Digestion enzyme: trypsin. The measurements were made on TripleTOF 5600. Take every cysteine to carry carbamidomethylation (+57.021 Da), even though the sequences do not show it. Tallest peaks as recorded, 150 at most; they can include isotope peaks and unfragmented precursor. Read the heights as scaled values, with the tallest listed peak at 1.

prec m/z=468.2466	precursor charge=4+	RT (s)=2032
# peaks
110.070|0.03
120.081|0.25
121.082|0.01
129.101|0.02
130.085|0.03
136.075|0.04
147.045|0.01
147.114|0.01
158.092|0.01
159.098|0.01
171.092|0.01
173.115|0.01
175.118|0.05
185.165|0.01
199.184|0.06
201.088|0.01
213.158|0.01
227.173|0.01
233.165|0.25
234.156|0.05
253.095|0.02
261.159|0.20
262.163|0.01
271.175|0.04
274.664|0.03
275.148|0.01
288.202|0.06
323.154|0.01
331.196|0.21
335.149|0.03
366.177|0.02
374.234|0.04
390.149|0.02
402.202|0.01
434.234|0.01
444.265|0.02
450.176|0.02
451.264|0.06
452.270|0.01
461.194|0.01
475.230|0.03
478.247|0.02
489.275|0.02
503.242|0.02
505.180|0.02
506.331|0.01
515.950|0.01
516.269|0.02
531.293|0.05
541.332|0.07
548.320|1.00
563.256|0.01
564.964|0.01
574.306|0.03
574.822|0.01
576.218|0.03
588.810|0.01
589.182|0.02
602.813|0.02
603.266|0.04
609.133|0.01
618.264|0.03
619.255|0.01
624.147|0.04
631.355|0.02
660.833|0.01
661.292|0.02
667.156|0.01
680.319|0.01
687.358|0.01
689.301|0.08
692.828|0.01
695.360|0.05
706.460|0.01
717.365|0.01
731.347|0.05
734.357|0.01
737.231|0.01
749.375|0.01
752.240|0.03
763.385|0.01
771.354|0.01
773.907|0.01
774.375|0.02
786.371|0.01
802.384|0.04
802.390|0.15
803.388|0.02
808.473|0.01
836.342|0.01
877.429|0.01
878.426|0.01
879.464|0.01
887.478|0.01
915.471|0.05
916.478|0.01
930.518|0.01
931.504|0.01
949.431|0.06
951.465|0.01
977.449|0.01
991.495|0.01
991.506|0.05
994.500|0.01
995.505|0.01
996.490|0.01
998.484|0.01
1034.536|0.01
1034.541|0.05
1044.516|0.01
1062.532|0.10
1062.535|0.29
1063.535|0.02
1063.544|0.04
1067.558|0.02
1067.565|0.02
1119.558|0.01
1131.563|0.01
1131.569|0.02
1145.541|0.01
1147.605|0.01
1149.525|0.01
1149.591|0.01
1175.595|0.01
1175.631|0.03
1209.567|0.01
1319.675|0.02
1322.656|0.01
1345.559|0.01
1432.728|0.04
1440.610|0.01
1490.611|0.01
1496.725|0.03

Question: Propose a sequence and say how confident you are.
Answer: LFILDHHDALM(+15.99)PYLR
Confidence in the match: very strong

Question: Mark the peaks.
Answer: 548.320 is y4+, 1062.535 is b9+, 233.165 is a2+, 120.081 is imm. F, 261.159 is b2+, 288.202 is y2+, 451.264 is y3+, 1034.541 is a9+, 531.293 is y4-NH3+, 695.360 is y5+, 175.118 is y1+, 136.075 is imm. Y, 1432.728 is y12-CH4SO+, 271.175 is y2-NH3+, 1063.544 is b9+ isotope, 1175.631 is b10+, 274.664 is y4++, 1496.725 is y12+, 110.070 is imm. H, 366.177 is internal LDH, 631.355 is y5-CH4SO+, 505.180 is internal DHHD, 1063.535 is b9+ isotope, 1067.558 is y9-CH4SO+, 253.095 is internal DH, 390.149 is internal DHH, 991.495 is b8+, 158.092 is y1-NH3+, 434.234 is y3-NH3+, 262.163 is b2+ isotope, 1131.563 is y9+, 227.173 is internal IL, 879.464 is y7+, 994.500 is y8+, 1322.656 is b11+, 452.270 is y3+ isotope, 1044.516 is b9-H2O+, 995.505 is y8+ isotope

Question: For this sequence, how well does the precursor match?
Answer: m/z calculated: 468.2475. Resulting error: -1.8 ppm.